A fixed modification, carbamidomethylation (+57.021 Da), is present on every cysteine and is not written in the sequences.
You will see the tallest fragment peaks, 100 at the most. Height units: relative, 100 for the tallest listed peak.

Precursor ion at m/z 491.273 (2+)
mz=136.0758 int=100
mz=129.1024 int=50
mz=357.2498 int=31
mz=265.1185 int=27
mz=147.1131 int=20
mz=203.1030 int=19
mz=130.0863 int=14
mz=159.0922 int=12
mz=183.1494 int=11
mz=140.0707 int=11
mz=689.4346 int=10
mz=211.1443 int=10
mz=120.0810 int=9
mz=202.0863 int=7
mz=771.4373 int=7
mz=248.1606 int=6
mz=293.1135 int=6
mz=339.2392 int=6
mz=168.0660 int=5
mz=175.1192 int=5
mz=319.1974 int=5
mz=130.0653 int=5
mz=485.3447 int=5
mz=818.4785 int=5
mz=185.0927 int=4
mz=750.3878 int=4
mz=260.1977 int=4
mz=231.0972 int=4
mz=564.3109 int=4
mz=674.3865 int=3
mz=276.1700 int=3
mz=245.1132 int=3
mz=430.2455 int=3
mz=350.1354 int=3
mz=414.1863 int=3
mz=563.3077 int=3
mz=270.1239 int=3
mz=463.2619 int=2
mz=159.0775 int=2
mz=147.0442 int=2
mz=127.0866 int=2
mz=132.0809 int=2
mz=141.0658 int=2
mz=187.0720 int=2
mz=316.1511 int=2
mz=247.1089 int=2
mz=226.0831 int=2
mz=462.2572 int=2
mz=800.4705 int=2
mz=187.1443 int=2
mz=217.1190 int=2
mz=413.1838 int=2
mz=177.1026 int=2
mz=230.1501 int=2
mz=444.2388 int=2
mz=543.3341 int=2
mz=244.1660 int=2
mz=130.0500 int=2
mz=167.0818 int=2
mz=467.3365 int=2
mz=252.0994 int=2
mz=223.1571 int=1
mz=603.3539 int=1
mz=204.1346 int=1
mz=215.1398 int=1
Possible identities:
1. YEGFKPIK (confidence 0.99)
Mods: none | Intensity explained: 67% | Cleavages seen: 7 of 7 | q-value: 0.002 | From protein: S-adenosylmethionine synthase (metK, Q73JR4) | Position in protein: 179-186 | Protein's organism: Treponema denticola | Measured neutral mass: 980.531 Da | Residues whose order the peaks leave open: none
Identified fragments:
mz,ion
136.0758,immonium Y
129.1024,y1-18
357.2498,y3
265.1185,a2
147.1131,y1
130.0863,y1-17
183.1494,int PI-28
689.4346,y6
211.1443,int PI
120.0810,immonium F
293.1135,b2
339.2392,y3-18
485.3447,y4
818.4785,y7
260.1977,y2
276.1700,int FK
430.2455,int GFKP
350.1354,b3
159.0775,int EG-28
187.0720,int EG
800.4705,y7-18
467.3365,y4-18

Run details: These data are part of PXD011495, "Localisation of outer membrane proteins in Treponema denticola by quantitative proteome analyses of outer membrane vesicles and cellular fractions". The sample was taken from Treponema denticola ATCC 35405. The sample: strain: ATCC 35405. The peptides come from proteins digested with trypsin. These are HCD spectra acquired on Q Exactive.